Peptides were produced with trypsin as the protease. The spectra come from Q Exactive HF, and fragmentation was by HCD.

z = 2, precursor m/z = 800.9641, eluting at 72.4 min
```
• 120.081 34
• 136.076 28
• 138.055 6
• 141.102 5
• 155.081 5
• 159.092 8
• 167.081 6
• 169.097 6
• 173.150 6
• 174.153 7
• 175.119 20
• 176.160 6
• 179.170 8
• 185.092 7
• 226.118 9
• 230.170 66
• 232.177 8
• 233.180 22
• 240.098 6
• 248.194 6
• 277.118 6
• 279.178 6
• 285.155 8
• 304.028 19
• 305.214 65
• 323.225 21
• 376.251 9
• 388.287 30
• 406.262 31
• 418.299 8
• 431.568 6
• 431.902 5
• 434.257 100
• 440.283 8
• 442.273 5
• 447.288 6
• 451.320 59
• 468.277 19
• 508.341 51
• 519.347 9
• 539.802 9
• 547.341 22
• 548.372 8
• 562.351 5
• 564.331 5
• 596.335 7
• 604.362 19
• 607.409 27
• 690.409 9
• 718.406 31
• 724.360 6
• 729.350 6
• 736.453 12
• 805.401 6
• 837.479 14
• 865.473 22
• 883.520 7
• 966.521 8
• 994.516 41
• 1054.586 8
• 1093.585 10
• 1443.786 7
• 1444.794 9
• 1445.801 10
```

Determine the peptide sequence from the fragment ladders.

Precursor record: m/z 800.9641 | charge 2+ | neutral mass 1599.914 Da.

y series from the C-terminal end, starting value H2O + H+ (19.018):
y1 451.320: +432.302 = K(+304.21)
y2 508.341: +57.021 = G
y3 607.409: +99.068 = V
y4 736.453: +129.044 = E
y5 883.520: +147.067 = F
y7 1054.586: +171.066 = a gap, perhaps G + N
Subtract the last y ion from the whole peptide (MH+): 546.33 = a gap, perhaps E + L/I, after taking off the terminal +304.21

For the b series, read from the N-terminus and start from a proton (1.007):
b1 434.257: +433.250 = E with the terminal +304.21
b2 547.341: +113.084 = L/I
b3 604.362: +57.021 = G
b4 718.406: +114.044 = N
b5 865.473: +147.067 = F
b6 994.516: +129.043 = E
b7 1093.585: +99.069 = V
Beyond the last b ion, up to the whole peptide (MH+, less water): 489.33 = a gap, perhaps G + K(+304.21)

Matched to [+304.2071]-EIGNFEVGK[+304.2071], 1599.912 Da calc. The ladders do not distinguish L from I.

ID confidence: very high
Interpreted peaks: 451.320 -> y1; 508.341 -> y2; 607.409 -> y3; 736.453 -> y4; 883.520 -> y5; 1054.586 -> y7; 434.257 -> b1; 547.341 -> b2; 604.362 -> b3; 718.406 -> b4; 865.473 -> b5; 994.516 -> b6; 1093.585 -> b7; 406.262 -> a1; 519.347 -> a2; 690.409 -> a4; 837.479 -> a5; 966.521 -> a6; 277.118 -> int FE; 285.155 -> int IGN; 120.081 -> imm(F); 305.214 -> intact tag